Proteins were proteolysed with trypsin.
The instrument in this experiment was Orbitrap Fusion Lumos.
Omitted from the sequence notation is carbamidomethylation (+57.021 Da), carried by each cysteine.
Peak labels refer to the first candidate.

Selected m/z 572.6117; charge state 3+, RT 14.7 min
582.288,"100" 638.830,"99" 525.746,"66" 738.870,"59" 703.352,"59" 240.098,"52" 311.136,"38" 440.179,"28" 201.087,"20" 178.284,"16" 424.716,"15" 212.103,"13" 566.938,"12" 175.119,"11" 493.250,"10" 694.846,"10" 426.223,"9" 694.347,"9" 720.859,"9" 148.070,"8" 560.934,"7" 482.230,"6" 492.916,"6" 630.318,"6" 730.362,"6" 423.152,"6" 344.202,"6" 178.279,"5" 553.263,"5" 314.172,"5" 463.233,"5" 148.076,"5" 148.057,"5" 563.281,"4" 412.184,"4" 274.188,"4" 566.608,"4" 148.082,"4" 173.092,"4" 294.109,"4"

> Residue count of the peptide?
Number of residues: 14.

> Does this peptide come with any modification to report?
Yes. Modification(s): cyclisation to pyroglutamate on the N-terminus.

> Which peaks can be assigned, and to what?
175.12 [y1 +R]; 426.22 [y3 +NH]; 563.28 [y4 +H]; 424.72 [y6^2 +RE]; 482.23 [y7^2 +D]; 525.75 [y8^2 +S]; 582.29 [y9^2 +L]; 638.83 [y10^2 +L]; 703.35 [y11^2 +E]; 738.87 [y12^2 +A]; 492.92 [y12^3]; 240.10 [b2 +[Gln->pyro-Glu]-QQ]; 311.14 [b3 +A]; 440.18 [b4 +E]; 553.26 [b5 +L]; 148.08 [y2-17^2]; 630.32 [y10-17^2]; 694.35 [y11-18^2]; 730.36 [y12-17^2]; 294.11 [b3-17]; 423.15 [b4-17]; 212.10 [a2]; 412.18 [a4]; 566.61 [p-18^3]; 566.94 [p-17^3]; 173.09 [int AE-28]; 201.09 [int AE]; 314.17 [int AEL]; 493.25 [y12^3+i]; 694.85 [y11-18^2+i]

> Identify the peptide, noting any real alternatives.
[Gln->pyro-Glu]-QQAELLSDREHNHR, firm, 99%